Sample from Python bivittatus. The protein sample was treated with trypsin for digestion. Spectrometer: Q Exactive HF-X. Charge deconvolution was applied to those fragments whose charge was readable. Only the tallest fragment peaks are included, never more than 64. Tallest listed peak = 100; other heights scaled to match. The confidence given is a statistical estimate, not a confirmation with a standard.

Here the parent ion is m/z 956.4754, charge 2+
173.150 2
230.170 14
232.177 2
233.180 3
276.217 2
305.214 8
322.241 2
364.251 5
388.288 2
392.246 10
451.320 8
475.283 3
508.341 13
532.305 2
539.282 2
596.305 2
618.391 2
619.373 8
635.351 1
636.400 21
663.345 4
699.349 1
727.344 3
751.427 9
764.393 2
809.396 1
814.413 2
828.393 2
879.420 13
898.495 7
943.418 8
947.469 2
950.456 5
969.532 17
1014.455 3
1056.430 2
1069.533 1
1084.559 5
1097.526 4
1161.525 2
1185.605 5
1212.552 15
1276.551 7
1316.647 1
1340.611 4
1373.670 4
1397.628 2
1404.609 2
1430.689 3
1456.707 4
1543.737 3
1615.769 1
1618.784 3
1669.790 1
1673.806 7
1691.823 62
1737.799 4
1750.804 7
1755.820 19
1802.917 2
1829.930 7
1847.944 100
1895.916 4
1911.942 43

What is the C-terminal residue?
Residue: lysine (K).

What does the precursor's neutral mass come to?
1910.936 Da. Working: subtract the proton mass 1.00728 from the m/z, then multiply by 2.

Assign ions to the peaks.
451.320  y1
508.341  y2
636.400  y3
751.427  y4
898.495  y5
969.532  y6
1084.559  y7
1185.605  y8
1316.647  y9
1373.670  y10
392.246  b1
539.282  b2
596.305  b3
727.344  b4
828.393  b5
943.418  b6
1014.455  b7
1161.525  b8
1276.551  b9
1404.609  b10
618.391  y3-H2O
619.373  y3-NH3
1456.707  y11-CH4SO
475.283  b2-CH4SO
532.305  b3-CH4SO
663.345  b4-CH4SO
764.393  b5-CH4SO
879.420  b6-CH4SO
950.456  b7-CH4SO
1097.526  b8-CH4SO
1212.552  b9-CH4SO
1340.611  b10-CH4SO
1397.628  b11-CH4SO
364.251  a1
699.349  a4
947.469  prec-H2O++
1911.942  prec
305.214  tag ion

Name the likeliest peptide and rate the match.
[TMTpro]-SM[Oxidation]GMTDAFDQGK[TMTpro]
Certainty: 99%
Other possibilities: none

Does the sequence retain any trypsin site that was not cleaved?
No.

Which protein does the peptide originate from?
Leukocyte elastase inhibitor (LOC103051813, A0A9F5IG69), residues 290 to 301.

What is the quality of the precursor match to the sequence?
The calculated m/z equals 956.4754; accordingly, the error equals 0.0 ppm.

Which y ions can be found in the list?
y1, y2, y3, y4, y5, y6, y7, y8, y9 and y10.